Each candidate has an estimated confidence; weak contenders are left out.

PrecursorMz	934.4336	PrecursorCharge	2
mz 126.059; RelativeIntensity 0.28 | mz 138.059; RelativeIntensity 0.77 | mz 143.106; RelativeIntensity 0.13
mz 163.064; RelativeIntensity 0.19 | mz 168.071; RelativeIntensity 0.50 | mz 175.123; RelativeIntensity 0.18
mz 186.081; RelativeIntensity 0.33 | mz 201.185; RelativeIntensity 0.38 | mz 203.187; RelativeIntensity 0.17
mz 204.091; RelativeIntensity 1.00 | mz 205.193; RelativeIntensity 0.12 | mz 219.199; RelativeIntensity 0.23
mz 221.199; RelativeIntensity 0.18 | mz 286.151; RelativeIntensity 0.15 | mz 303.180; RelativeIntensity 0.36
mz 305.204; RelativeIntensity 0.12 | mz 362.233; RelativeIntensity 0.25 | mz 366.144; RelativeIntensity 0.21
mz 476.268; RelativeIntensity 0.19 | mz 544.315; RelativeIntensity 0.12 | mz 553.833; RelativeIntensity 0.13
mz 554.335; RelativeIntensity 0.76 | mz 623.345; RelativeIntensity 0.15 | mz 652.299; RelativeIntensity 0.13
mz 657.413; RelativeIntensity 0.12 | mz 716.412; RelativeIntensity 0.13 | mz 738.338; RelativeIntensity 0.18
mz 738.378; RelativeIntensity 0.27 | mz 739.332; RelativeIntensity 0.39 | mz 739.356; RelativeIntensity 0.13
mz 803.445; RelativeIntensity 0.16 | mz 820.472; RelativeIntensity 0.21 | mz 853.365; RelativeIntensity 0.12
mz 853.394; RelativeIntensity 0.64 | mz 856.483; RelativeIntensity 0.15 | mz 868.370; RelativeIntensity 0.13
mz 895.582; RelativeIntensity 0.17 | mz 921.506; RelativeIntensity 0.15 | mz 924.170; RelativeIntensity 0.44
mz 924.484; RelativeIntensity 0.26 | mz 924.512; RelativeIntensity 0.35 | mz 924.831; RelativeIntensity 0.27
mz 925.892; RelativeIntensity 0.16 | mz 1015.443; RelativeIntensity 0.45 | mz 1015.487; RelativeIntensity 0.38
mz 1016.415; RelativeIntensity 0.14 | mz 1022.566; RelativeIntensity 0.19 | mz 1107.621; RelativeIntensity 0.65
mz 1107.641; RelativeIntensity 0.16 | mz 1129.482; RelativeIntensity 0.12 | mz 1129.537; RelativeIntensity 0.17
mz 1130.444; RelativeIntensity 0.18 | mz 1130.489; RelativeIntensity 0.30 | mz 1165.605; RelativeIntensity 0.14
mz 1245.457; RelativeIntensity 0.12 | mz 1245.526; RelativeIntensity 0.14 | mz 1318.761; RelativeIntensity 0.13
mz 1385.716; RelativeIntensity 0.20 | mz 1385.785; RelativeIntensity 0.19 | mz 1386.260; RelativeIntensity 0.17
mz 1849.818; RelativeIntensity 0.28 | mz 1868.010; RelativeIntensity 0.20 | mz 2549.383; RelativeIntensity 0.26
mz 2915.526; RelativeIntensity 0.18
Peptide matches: {"[iTRAQ8plex]-GNFDDFESGYEQR": "99%"}
Mods: an iTRAQ 8-plex tag on the N-terminus | Molecular formula: C74[13C]7H114N21[15N]O29 | Error: +10.7 ppm | Share of listed intensity explained: 23% | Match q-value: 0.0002 | Measured neutral mass: 1866.853 Da
Interpreted peaks:
b5 853.394
y8 1015.443
y6 739.332
y2 303.180
y9 1130.489
b4 738.378
b1 362.233
b2 476.268
p-17^2 925.892
b3 623.345
y2-17 286.151
y10 1245.526
y7 868.370
y5 652.299

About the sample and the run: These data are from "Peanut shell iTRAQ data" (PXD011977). Sample organism: Arachis hypogaea. The sample: run type: fraction series; material: shell; extract: high-pH reversed-phase peptide fraction; itraq channels: mixed treatment conditions. Digestion of the proteins employed trypsin. Tandem mass spectra were obtained on TripleTOF 5600.